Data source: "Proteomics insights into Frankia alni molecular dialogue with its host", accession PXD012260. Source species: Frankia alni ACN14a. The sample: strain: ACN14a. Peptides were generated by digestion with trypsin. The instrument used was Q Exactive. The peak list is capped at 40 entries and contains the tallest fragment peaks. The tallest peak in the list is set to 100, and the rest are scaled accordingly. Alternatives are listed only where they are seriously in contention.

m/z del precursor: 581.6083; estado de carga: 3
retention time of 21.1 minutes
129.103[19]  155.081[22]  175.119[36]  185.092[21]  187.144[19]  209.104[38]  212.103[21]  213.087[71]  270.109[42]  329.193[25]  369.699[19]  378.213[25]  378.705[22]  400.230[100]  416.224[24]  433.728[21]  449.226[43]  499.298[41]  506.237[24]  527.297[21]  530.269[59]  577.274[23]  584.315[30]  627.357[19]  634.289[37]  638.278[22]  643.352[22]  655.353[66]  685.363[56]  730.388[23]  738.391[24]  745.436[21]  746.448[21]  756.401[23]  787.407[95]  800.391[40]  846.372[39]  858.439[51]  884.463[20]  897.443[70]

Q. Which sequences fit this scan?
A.
1. HAPAEAGPDPDGEVPAGR, probability 0.99

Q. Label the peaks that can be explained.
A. {"175.119": "y1", "209.104": "b2", "270.109": "internal GPD", "400.230": "y4", "449.226": "y9++", "499.298": "y5", "506.237": "b5", "577.274": "b6", "634.289": "b7", "685.363": "y7", "800.391": "y8", "846.372": "b9", "897.443": "y9"}
Likely co-fragmented peptide: RALGEGATQAGSLNSPGR, charge 3, m/z 581.30; its peaks: y3 329.193, y4 416.224, b5 527.297, y5 530.269, b6 584.315, y6 643.352, b7 655.353, y7 730.388, b8 756.401, y8 787.407, y9 858.439, b9 884.463